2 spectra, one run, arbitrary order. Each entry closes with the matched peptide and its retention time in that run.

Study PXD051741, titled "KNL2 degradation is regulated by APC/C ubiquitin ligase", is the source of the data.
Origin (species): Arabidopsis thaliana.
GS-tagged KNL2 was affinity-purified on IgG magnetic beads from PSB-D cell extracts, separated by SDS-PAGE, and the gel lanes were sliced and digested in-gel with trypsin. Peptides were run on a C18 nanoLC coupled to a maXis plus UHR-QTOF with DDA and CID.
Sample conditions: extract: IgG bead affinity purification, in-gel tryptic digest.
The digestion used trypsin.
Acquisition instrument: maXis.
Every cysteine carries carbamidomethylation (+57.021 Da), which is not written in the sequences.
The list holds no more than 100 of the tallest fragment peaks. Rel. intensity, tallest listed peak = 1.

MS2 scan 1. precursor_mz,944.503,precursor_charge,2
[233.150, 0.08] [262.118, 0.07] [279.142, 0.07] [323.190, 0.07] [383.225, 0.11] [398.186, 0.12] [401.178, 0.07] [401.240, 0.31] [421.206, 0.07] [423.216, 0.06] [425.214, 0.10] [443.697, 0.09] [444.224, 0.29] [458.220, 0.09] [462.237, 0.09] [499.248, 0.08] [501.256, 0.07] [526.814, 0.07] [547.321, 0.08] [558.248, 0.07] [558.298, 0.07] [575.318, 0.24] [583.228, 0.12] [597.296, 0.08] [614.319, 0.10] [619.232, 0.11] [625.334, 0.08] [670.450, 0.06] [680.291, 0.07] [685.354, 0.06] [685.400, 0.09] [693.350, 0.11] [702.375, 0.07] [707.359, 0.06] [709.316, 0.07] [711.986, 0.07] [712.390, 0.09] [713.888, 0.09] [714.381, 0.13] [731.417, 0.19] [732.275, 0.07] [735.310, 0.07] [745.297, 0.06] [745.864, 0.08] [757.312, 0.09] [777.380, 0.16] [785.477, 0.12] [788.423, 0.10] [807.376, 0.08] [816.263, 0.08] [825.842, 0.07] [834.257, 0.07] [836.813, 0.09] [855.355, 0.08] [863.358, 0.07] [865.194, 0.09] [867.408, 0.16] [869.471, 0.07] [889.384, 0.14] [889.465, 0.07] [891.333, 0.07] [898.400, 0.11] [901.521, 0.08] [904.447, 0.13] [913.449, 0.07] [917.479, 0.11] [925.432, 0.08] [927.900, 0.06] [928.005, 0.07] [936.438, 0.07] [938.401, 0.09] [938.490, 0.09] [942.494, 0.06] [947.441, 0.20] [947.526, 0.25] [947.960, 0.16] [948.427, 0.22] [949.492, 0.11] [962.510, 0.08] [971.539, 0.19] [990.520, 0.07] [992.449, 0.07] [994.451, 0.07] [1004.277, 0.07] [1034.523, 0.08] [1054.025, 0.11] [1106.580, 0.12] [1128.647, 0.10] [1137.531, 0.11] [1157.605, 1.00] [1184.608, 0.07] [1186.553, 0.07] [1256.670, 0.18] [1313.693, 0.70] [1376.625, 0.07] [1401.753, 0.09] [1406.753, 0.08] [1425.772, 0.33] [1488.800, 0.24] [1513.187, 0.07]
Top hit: NFSLLGVGEGEDSPLLLK
Confidence: almost certain
Identified fragments:
262.118: b2
444.224: b4-H2O
462.237: b4
547.321: a5
558.298: b5-NH3
575.318: b5
670.450: y6
713.888: y14 2+
714.381: b7-NH3
731.417: b7
785.477: y7
788.423: b8
917.479: b9
971.539: y9
1157.605: y11
1256.670: y12
1313.693: y13
Retention time: 63.9 min

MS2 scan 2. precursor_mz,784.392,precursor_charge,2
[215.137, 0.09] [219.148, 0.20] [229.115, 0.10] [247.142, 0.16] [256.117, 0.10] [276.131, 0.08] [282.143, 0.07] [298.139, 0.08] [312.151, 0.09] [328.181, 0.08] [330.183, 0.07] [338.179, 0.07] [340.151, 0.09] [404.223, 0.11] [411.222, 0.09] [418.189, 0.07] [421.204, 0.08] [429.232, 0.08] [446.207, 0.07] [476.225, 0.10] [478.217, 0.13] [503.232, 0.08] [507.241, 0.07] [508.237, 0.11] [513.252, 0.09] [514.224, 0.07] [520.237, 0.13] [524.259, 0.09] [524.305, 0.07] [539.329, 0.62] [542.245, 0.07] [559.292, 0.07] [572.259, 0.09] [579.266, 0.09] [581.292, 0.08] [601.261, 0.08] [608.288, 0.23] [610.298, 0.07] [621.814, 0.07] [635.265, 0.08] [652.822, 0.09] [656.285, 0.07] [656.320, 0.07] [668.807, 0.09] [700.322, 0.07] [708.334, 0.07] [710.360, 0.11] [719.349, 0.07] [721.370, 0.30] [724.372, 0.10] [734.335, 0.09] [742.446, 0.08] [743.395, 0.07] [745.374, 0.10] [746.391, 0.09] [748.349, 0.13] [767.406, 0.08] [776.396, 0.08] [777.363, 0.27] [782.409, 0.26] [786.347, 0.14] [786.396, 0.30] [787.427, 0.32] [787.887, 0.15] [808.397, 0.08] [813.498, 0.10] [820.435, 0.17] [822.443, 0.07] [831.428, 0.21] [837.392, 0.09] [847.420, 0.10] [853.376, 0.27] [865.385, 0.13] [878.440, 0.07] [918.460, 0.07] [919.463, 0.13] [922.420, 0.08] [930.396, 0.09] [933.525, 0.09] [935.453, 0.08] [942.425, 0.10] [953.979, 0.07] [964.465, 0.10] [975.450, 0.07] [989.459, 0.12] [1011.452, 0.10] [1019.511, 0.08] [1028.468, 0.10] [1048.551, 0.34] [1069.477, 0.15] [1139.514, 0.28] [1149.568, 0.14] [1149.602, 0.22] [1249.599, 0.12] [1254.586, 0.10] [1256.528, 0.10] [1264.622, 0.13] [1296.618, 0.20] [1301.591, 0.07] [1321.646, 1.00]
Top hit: FVGDTDLVLTASSDK
Confidence: almost certain
Identified fragments:
219.148: a2
247.142: b2
418.189: y4-H2O
429.232: internal TDLV
507.241: y5
520.237: b5
608.288: y6
635.265: b6
652.822: y13-NH3 2+
721.370: y7
748.349: b7
820.435: y8
847.420: b8
933.525: y9
1048.551: y10
1149.602: y11
1264.622: y12
1321.646: y13
Retention time: 43.7 min